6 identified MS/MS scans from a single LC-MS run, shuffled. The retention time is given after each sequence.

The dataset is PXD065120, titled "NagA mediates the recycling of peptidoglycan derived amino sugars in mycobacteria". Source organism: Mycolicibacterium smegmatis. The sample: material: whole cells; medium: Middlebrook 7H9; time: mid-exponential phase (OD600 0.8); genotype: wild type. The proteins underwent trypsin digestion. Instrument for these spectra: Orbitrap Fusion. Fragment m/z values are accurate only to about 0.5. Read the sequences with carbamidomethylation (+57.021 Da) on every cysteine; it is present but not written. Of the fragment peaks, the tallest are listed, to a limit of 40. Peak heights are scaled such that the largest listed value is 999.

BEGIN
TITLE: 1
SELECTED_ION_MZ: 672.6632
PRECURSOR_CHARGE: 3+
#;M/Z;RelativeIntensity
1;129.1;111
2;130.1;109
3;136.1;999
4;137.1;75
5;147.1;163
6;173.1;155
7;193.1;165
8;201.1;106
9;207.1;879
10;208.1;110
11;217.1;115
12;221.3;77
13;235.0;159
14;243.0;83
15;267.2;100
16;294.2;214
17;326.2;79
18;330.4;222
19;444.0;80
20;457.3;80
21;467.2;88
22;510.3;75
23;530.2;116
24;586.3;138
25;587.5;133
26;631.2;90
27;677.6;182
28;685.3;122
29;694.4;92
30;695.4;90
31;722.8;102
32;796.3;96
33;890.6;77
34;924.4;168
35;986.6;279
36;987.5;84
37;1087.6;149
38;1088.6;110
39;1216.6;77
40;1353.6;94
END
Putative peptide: AYSELVHETPGFVEYFK
Probability correct: 99%
Assignments:
  129.1 y1-H2O
  136.1 immonium Y
  147.1 y1
  207.1 a2
  217.1 b2-H2O
  235.0 b2
  294.2 y2 or a3
  457.3 y3
  586.3 y4
  677.6 y11(2+)
  685.3 y5
  986.6 y8
  987.5 y8+i
  1087.6 y9
  1088.6 y9+i
  1216.6 y10
  1353.6 y11
Eluted at 78.9 min

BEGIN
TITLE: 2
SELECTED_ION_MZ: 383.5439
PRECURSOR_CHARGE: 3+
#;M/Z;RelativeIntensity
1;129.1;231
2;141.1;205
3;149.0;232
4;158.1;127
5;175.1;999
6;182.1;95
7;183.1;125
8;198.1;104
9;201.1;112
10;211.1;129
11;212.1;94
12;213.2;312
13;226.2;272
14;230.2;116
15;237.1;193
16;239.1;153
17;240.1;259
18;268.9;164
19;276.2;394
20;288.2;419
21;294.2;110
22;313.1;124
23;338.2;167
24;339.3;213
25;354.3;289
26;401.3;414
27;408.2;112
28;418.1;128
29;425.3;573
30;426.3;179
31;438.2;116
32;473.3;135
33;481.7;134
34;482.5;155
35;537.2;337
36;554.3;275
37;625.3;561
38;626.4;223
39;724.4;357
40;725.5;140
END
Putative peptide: APQQVAEHLR
Probability correct: 99%
Assignments:
  141.1 a2
  158.1 y1-NH3
  175.1 y1
  213.2 y3(2+) or b4(2+)
  288.2 y2
  313.1 y5(2+)
  408.2 b4-NH3 or y3-NH3
  425.3 y3 or b4
  554.3 y4
  625.3 y5
  626.4 y5+i
  724.4 y6
  725.5 y6+i
Eluted at 23.7 min

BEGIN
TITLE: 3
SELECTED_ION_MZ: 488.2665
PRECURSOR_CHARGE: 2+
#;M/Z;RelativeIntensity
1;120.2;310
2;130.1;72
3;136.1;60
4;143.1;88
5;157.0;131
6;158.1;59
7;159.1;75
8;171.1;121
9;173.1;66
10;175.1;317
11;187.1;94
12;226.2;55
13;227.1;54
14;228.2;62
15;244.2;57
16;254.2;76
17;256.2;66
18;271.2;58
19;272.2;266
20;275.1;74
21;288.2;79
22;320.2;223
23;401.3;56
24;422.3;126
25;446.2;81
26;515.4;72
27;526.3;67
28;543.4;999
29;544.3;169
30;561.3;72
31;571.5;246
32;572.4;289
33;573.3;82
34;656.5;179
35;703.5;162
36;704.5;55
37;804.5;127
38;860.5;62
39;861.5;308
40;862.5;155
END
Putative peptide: DGFLPGTLR
Probability correct: 99%
Assignments:
  120.2 immonium F
  157.0 y1-H2O
  173.1 b2
  175.1 y1
  271.2 y2-NH3
  272.2 y5(2+)
  288.2 y2
  320.2 b3
  446.2 y4
  526.3 y5-NH3
  543.4 y5
  544.3 y5+i
  656.5 y6
  860.5 y8
Eluted at 67.3 min

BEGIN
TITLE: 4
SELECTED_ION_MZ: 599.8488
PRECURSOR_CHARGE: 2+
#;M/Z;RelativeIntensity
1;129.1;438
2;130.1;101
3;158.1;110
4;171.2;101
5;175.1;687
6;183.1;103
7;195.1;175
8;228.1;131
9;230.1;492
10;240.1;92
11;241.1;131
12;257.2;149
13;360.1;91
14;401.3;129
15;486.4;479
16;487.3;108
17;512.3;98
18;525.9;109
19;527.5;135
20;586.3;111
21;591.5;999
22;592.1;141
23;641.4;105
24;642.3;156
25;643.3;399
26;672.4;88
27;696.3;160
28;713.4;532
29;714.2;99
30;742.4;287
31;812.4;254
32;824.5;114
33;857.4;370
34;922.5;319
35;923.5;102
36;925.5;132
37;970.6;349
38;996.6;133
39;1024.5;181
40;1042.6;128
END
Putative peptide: REQLADVIVR
Probability correct: 99%
Assignments:
  129.1 a1
  158.1 y1-NH3
  175.1 y1
  257.2 y2-NH3
  486.4 y4
  487.3 y4+i
  672.4 y6
  696.3 b6-NH3
  713.4 b6
  714.2 b6+i
  812.4 b7
  925.5 b8
  996.6 a9
  1024.5 b9
  1042.6 y9
Eluted at 36.4 min

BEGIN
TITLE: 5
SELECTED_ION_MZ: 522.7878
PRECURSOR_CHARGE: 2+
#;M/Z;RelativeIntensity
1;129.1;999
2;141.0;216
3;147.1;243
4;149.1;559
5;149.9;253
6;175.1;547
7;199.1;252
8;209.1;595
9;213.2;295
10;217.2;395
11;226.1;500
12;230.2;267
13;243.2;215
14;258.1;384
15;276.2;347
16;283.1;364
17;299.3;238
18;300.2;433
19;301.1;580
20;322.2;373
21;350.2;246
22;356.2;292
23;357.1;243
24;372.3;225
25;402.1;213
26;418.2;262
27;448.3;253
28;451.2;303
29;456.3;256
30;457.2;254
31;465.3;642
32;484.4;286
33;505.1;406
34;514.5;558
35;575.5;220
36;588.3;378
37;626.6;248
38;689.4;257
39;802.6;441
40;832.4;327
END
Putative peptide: NKINDAIEK
Probability correct: 99%
Assignments:
  129.1 y1-H2O
  147.1 y1
  226.1 b2-NH3
  243.2 b2
  276.2 y2
  356.2 b3
  372.3 y3-NH3
  402.1 y7(2+)
  575.5 y5
  689.4 y6
  802.6 y7
Eluted at 21.9 min

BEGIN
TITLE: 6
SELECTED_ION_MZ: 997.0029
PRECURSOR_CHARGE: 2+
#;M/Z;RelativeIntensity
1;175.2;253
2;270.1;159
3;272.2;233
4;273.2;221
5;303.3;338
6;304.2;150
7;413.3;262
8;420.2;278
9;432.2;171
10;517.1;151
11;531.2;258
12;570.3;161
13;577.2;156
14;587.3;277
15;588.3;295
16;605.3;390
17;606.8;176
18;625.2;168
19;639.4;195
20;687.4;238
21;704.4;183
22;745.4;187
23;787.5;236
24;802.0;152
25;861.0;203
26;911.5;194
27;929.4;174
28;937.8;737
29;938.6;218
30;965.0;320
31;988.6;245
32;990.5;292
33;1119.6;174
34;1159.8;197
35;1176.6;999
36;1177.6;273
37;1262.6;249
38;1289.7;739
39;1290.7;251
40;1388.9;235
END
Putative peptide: SANFNAVIGESEKDVKER
Probability correct: 99%
Assignments:
  175.2 y1
  273.2 b3
  304.2 y2
  420.2 b4
  432.2 y3
  531.2 y4
  587.3 b6-H2O
  588.3 b6-NH3
  605.3 b6
  687.4 b7-NH3
  704.4 b7
  787.5 y14(2+)
  861.0 y15(2+)
  990.5 y8
  1119.6 y9
  1176.6 y10
  1177.6 y10+i
  1289.7 y11
  1290.7 y11+i
  1388.9 y12
Eluted at 40.9 min